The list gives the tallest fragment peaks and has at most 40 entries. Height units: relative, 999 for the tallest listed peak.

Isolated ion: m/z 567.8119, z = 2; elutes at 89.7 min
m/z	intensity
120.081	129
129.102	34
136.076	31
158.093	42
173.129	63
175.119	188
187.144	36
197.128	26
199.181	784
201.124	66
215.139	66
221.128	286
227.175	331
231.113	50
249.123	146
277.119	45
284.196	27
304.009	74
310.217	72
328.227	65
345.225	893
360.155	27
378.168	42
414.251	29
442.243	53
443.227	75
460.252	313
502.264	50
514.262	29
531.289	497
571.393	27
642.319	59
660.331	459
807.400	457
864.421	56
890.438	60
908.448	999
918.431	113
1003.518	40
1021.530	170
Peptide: ILTFEAN(deam)GLR, 99%
Molecular formula: C51H83N13O16; Monoisotopic mass: 1133.6081 Da; Bond coverage: 8 of 9; Source protein: Plasminogen binding protein (HCBAA847_1973, A0AAI8QGZ8); Species: Helicobacter cinaedi; Neutral mass: 1133.609 Da
Ions assigned: 908.448 (y8), 345.225 (y3), 199.181 (a2), 531.289 (y5), 660.331 (y6), 807.400 (y7), 227.175 (b2), 460.252 (y4), 221.128 (int. TF-28), 175.119 (y1), 1021.530 (y9), 249.123 (int. TF), 120.081 (immonium F), 443.227 (y4-17), 215.139 (int. LT), 328.227 (b3), 890.438 (y8-18), 642.319 (y6-18), 442.243 (y4-18), 231.113 (int. TF-18), 502.264 (y9-18^2), 277.119 (int. FE), 158.093 (y1-17), 378.168 (int. TFE), 1003.518 (y9-18), 187.144 (int. LT-28), 514.262 (y5-17), 360.155 (int. TFE-18), 197.128 (int. LT-18)

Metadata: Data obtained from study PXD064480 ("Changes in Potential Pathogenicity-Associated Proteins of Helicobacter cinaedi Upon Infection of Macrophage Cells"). The analysed material came from Helicobacter cinaedi CCUG 18818 = ATCC BAA-847. The sample: strain: ATCC BAA-847. Protease used: trypsin. What were the spectra measured on? Q Exactive HF.